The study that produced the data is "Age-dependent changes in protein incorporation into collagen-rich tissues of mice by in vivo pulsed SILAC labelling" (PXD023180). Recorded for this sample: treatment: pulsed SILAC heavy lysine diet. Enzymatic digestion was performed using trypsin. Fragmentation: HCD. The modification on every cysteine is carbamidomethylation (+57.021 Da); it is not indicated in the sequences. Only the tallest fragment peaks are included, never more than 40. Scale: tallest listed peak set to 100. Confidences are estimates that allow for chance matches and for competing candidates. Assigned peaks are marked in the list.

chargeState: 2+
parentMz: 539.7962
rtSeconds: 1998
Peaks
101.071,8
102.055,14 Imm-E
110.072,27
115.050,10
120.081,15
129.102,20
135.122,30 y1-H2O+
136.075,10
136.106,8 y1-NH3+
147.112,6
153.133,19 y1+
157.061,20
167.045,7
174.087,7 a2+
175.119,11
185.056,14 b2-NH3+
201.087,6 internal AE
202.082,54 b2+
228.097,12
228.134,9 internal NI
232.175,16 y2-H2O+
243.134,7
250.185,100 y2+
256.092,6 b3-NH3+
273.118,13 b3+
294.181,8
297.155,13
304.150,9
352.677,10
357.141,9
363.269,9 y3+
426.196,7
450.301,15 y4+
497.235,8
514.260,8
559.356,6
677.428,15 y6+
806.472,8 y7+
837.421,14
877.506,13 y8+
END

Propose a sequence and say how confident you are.
SNAENISIPK[+6.0201], near certain

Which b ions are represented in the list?
b2 and b3.

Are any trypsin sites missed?
No missed cleavages.

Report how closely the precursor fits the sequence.
Referenced to the computed m/z of 539.7954, the error is +1.6 ppm.